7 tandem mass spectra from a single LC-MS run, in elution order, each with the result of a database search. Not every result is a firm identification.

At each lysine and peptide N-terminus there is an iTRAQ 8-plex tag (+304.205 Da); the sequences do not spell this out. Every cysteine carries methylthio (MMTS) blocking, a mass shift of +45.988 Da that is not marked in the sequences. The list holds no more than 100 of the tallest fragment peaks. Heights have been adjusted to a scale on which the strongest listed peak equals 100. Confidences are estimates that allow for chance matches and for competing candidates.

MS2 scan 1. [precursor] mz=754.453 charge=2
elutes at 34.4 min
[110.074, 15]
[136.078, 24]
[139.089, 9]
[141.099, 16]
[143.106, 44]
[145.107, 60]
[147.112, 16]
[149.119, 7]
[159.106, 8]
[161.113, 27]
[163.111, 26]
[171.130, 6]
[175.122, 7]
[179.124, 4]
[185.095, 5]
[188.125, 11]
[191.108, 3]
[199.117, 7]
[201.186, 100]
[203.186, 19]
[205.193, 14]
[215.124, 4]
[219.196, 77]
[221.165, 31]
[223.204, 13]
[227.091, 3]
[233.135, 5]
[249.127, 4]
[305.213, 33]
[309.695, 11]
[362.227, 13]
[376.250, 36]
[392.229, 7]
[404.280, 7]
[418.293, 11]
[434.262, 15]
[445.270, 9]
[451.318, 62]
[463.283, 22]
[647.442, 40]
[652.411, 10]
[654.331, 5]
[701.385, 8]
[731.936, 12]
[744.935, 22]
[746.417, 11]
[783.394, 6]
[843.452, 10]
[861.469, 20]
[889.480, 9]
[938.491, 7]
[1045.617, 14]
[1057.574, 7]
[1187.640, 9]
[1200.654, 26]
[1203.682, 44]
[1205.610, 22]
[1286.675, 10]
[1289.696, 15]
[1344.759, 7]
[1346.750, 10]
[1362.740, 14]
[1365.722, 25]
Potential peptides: unassigned
Measured neutral mass: 1506.891 Da

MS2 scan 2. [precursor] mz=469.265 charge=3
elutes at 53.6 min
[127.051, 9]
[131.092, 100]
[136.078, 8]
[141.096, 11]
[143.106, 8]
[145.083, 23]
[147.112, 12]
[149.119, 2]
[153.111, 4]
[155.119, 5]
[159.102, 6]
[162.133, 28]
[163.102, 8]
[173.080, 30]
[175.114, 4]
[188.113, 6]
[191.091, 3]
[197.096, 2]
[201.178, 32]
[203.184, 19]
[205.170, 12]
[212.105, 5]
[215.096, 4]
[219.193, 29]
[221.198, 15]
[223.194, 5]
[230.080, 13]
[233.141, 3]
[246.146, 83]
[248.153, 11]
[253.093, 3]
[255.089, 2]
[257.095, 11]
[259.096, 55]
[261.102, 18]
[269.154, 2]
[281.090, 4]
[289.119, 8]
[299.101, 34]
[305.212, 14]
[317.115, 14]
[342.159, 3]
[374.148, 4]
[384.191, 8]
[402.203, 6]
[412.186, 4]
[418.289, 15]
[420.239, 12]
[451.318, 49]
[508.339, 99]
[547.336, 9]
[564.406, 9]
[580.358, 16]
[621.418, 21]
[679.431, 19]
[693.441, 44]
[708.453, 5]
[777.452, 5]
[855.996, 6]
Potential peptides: none found
Measured neutral mass: 1404.773 Da

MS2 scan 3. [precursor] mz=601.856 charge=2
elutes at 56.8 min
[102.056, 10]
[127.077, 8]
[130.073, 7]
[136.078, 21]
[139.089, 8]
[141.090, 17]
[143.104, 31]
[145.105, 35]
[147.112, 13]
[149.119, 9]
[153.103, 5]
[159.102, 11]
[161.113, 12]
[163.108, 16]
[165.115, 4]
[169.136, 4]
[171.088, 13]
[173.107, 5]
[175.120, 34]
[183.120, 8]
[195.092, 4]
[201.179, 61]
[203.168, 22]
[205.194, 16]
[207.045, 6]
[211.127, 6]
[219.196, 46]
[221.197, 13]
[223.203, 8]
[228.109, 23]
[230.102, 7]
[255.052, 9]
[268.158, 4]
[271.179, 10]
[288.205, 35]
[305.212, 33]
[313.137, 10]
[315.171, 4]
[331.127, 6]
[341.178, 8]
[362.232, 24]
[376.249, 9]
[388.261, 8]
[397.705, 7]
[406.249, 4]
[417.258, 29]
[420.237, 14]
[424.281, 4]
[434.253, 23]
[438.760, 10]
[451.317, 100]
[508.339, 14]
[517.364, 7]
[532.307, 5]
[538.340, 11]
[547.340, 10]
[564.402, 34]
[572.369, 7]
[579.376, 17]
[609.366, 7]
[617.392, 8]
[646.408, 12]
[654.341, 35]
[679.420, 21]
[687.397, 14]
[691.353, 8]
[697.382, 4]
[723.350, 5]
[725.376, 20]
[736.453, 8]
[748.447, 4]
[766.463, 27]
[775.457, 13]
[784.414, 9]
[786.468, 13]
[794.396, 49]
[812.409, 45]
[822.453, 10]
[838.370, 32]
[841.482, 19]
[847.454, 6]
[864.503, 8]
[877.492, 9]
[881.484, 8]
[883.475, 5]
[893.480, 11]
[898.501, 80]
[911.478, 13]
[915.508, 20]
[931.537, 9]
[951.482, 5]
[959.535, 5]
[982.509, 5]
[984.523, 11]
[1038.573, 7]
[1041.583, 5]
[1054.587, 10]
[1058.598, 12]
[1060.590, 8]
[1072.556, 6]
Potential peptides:
  GPLVDEIR (50%)
Measured neutral mass: 1201.697 Da
Peaks accounted for: 175.12: y1, 288.21: y2, 841.48: y7, 362.23: b1, 572.37: b3, 786.47: b5, 915.51: b6, 271.18: y2-NH3, 102.06: imm. E, 305.21: whole tag

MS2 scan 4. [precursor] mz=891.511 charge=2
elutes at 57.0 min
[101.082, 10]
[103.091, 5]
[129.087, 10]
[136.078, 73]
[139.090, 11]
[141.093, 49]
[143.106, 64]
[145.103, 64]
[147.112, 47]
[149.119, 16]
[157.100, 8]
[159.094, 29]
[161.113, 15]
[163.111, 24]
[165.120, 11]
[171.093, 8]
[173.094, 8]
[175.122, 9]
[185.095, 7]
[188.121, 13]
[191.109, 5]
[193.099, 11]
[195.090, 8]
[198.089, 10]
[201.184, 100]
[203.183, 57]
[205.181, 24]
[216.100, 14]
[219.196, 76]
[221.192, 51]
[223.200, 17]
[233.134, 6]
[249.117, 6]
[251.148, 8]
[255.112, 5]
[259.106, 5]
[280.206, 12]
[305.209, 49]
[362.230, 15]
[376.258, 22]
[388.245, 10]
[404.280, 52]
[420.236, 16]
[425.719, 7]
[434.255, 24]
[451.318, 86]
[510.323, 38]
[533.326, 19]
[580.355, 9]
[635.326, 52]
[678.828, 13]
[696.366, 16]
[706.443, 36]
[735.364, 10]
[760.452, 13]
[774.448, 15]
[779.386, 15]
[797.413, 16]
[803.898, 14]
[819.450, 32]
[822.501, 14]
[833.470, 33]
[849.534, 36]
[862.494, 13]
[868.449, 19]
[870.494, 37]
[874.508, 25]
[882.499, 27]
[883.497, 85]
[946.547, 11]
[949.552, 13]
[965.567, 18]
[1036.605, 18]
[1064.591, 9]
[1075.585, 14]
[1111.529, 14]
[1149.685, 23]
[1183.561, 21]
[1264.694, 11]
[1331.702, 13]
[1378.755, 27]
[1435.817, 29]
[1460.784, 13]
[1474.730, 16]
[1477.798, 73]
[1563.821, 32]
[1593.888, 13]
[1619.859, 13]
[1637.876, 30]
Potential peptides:
  VNTVDIENAAK (75%)
Measured neutral mass: 1781.007 Da
Peaks accounted for: 451.32: y1, 949.55: y6, 1064.59: y7, 1264.69: y9, 1378.76: y10, 404.28: b1, 833.47: b5, 946.55: b6, 1075.59: b7, 1331.70: b10, 819.45: y5-NH3, 882.50: precursor-H2O²⁺, 305.21: whole tag

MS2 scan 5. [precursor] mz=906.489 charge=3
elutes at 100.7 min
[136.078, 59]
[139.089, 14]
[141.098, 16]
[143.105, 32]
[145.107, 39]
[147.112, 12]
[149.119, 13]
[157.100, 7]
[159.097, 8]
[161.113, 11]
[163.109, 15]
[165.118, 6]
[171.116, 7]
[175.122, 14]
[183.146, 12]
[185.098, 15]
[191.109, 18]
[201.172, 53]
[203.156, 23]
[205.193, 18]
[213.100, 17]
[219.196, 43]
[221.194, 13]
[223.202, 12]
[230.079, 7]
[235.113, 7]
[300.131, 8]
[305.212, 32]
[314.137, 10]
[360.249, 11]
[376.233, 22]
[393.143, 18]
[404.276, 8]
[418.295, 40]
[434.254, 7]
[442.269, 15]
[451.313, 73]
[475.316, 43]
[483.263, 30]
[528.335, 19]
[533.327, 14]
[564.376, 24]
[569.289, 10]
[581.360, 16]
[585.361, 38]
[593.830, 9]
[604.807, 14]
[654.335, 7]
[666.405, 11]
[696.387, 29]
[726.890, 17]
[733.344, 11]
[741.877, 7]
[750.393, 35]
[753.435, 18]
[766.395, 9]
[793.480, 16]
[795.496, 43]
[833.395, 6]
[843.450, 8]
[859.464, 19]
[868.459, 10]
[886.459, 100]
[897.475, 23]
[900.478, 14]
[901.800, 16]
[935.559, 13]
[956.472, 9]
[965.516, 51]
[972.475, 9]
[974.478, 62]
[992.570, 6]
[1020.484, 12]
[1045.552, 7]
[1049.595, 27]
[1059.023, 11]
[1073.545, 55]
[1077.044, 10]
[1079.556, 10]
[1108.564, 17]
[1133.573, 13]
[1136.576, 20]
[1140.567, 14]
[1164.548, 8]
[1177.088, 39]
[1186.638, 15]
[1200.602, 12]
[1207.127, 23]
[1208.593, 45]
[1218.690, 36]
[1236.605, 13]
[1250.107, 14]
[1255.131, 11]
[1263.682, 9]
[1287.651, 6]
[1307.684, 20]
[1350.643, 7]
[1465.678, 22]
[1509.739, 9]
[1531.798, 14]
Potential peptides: no peptide assigned
Measured neutral mass: 2716.445 Da

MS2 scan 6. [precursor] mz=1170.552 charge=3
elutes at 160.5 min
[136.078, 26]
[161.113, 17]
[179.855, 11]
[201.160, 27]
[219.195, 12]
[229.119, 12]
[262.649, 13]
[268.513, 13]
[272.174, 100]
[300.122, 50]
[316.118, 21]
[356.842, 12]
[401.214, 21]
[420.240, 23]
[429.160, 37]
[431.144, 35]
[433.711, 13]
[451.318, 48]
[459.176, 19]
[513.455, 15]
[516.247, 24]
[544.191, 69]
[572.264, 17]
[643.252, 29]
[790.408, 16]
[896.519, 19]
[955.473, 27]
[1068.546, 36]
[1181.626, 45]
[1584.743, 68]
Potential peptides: not identified
Measured neutral mass: 3508.634 Da

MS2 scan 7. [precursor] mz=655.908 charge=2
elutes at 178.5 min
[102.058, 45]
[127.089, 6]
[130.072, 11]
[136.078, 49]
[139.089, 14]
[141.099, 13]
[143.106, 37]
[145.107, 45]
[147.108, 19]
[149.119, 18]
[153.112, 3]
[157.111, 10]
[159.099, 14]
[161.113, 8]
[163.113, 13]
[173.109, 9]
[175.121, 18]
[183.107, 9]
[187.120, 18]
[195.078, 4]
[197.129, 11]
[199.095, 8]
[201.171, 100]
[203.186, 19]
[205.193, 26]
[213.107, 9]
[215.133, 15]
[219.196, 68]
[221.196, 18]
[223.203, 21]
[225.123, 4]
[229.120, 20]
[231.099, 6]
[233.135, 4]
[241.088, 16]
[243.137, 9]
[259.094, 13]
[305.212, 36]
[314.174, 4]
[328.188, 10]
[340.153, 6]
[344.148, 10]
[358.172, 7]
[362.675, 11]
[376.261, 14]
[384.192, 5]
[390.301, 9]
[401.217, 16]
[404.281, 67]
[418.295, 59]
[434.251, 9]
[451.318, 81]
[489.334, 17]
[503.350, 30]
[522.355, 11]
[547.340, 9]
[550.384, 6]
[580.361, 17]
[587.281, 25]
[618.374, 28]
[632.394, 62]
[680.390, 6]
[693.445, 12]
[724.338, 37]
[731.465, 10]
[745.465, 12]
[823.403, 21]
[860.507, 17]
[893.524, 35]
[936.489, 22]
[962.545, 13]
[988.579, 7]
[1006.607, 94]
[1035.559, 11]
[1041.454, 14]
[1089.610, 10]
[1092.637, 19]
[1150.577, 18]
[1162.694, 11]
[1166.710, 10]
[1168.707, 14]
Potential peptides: no peptide assigned
Measured neutral mass: 1309.801 Da
Part of the spectrum fits: VVELQEELDIDVLVHGEPER, charge 4, m/z 656.36; its peaks: 401.22: y3, 503.35: b2, 587.28: y5, 632.39: b3, 724.34: y6, 823.40: y7, 936.49: y8, 1035.56: y9

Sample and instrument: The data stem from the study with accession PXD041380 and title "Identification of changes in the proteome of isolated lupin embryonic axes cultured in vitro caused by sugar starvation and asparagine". The study's record names Lupinus albus and Lupinus mutabilis. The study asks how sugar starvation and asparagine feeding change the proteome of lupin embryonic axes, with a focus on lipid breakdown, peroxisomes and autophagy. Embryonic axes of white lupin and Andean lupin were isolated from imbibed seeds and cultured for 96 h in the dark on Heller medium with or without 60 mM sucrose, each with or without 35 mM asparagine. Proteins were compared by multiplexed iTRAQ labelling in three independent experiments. Recorded for this sample: material: embryonic axes; time: 96 h in vitro culture; medium: Heller medium. The proteins were cleaved with trypsin. Instrument | Q Exactive.